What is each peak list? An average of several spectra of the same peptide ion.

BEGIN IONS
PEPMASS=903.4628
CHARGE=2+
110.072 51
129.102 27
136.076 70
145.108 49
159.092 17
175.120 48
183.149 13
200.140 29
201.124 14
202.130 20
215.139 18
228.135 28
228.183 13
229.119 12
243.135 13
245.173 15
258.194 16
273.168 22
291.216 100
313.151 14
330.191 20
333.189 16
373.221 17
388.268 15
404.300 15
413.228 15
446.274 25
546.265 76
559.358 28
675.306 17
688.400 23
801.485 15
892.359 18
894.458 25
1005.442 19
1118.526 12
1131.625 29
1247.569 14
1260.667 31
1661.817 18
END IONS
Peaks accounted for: 175.12: y1 | 333.19: y3 | 446.27: y4 | 559.36: y5 | 688.40: y6 | 801.49: y7 | 1131.63: y10 | 1260.67: y11 | 202.13: b1 | 273.17: b2 | 330.19: b3 | 546.27: b5 | 675.31: b6 | 892.36: b8 | 1005.44: b9 | 1118.53: b10 | 1247.57: b11 | 413.23: b4-H2O | 245.17: a2 | 894.46: parent-H2O++ | 215.14: int IE-CO | 243.14: int IE | 145.11: tag ion
Possible identities:
  [+144.1021]-GAGTDEGC[+57.0215]LIEILASR | 99%
Molecular formula: C72[13C]3H128N21[15N]O27S
Explained intensity: 55%
Bonds covered: 12 of 15
Stretches of unproven order: T4-D5, G7-C8, A14-S15

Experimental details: The sample originates from Plasmodium falciparum. Fragmentation: HCD.